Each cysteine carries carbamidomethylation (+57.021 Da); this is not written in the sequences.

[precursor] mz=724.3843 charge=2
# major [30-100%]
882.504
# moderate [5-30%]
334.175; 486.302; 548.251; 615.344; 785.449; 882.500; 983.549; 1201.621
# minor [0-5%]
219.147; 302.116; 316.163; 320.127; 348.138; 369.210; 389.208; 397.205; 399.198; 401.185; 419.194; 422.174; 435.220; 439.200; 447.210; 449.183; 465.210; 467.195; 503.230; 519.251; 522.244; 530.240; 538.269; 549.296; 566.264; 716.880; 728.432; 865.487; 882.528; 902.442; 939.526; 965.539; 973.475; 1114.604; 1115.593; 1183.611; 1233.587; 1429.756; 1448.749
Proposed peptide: VFSMTPGLEPLTR
Confidence in the match: 99%
Runners-up: none
Modifications: none
Elemental formula: C65H106N16O19S
Precursor mass error: -0.0 ppm
Backbone bonds with an ion: 8 of 12
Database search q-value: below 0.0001
Order not shown by the fragments: V1-F2, P10-R13
Matched peaks:
  882.504 y8
  983.549 y9
  486.302 y4
  1201.621 y11
  785.449 y7
  548.251 b5-H2O
  334.175 b3
  615.344 y5
  728.432 y6
  965.539 y9-H2O
  316.163 b3-H2O
  320.127 internal SMT
  302.116 internal SMT-H2O
  566.264 b5
  219.147 a2
  1183.611 y11-H2O
  397.205 internal PGLE
  467.195 internal FSMT
  447.210 b4-H2O
  369.210 internal TPGL
  465.210 b4
  538.269 a5

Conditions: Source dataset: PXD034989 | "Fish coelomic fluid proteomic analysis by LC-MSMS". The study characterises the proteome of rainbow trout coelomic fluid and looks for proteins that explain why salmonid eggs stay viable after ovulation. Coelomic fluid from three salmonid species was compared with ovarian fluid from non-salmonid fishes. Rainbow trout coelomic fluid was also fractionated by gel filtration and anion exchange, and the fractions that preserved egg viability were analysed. The proteins were cleaved with trypsin. For these measurements the instrument was timsTOF Pro.